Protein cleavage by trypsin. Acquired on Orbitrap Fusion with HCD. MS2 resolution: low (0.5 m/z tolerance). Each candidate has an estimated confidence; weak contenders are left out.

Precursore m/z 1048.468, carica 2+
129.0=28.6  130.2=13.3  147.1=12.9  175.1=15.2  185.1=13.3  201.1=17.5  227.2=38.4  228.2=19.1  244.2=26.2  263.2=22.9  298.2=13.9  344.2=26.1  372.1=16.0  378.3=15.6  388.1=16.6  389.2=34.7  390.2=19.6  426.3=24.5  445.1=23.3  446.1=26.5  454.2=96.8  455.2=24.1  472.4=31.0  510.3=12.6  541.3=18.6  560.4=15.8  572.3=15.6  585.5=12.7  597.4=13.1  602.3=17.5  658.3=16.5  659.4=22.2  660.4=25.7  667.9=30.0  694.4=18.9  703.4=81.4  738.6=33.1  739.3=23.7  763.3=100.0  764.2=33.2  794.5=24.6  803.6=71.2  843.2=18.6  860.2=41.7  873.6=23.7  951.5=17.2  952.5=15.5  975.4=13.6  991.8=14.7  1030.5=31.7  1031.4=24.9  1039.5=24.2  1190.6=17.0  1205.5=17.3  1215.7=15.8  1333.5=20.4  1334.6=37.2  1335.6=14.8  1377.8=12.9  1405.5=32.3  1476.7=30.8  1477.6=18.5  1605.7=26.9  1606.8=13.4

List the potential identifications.
SRPLPPDPSEEEAAELDDE
Posterior probability: 99%

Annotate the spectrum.
b2-NH3+: 227.2
b2+: 244.2
y2+: 263.2
y3+: 378.3
a4+: 426.3
b4+: 454.2
b4+ 13C: 455.2
b12++: 667.9
b13++: 703.4
b7+: 763.3
b7+ 13C: 764.2
b15++: 803.6
b8-NH3+: 843.2
b8+ or b16++: 860.2
prec-H2O++: 1039.5
b11+: 1205.5
y12+: 1333.5
b12+: 1334.6
b12+ 13C: 1335.6
b13+: 1405.5
b14+: 1476.7
b14+ 13C: 1477.6
b15+: 1605.7
b15+ 13C: 1606.8

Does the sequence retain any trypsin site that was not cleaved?
It has none.

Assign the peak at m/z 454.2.
What appears at m/z 454.2 is b4+, namely the first 4 residues (SRPL), charge 1+.

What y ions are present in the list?
y2, y3 and y12.

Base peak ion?
At m/z 763.3: b7+, corresponding to the first 7 residues (SRPLPPD), charge 1+.